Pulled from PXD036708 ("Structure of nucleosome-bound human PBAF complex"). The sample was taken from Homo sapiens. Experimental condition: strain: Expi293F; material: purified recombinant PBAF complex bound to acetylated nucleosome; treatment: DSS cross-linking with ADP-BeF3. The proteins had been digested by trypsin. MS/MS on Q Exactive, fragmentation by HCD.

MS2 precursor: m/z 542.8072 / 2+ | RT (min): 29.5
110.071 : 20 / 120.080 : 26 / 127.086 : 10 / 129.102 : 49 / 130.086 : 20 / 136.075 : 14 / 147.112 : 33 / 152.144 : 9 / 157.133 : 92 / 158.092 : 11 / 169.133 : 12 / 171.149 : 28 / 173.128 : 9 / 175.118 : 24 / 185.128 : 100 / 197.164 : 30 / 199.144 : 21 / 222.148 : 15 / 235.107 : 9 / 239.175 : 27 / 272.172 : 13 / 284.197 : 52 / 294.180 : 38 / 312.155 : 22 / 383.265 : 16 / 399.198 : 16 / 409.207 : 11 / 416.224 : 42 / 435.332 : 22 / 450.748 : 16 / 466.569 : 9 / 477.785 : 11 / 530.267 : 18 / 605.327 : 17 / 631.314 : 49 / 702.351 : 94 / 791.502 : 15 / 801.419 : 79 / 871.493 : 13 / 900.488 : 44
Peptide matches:
1) AIVVATNPSGR, very strong, 99%
Elemental formula: C46H81N15O15 | Calculated monoisotopic mass: 1083.6037 Da | Intensity explained: 61% | Backbone bonds with an ion: 7 of 10 | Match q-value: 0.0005 | Protein match: Protein polybromo-1 (PBRM1, Q86U86) | Location: 192-202 | Measured neutral mass: 1083.600 Da
Labelled peaks:
110.071 : 20 ? / 120.080 : 26 ? / 127.086 : 10 ? / 129.102 : 49 ? / 130.086 : 20 ? / 136.075 : 14 ? / 147.112 : 33 ? / 152.144 : 9 ? / 157.133 : 92 a2 / 158.092 : 11 y1-NH3 / 169.133 : 12 ? / 171.149 : 28 VV-CO internal / 173.128 : 9 ? / 175.118 : 24 y1 / 185.128 : 100 b2 / 197.164 : 30 ? / 199.144 : 21 VV internal / 222.148 : 15 ? / 235.107 : 9 ? / 239.175 : 27 ? / 272.172 : 13 ? / 284.197 : 52 b3 / 294.180 : 38 ? / 312.155 : 22 ? / 383.265 : 16 b4 / 399.198 : 16 y4-NH3 / 409.207 : 11 ? / 416.224 : 42 y4 / 435.332 : 22 ? / 450.748 : 16 y9++ / 466.569 : 9 ? / 477.785 : 11 ? / 530.267 : 18 y5 / 605.327 : 17 ? / 631.314 : 49 y6 / 702.351 : 94 y7 / 791.502 : 15 ? / 801.419 : 79 y8 / 871.493 : 13 ? / 900.488 : 44 y9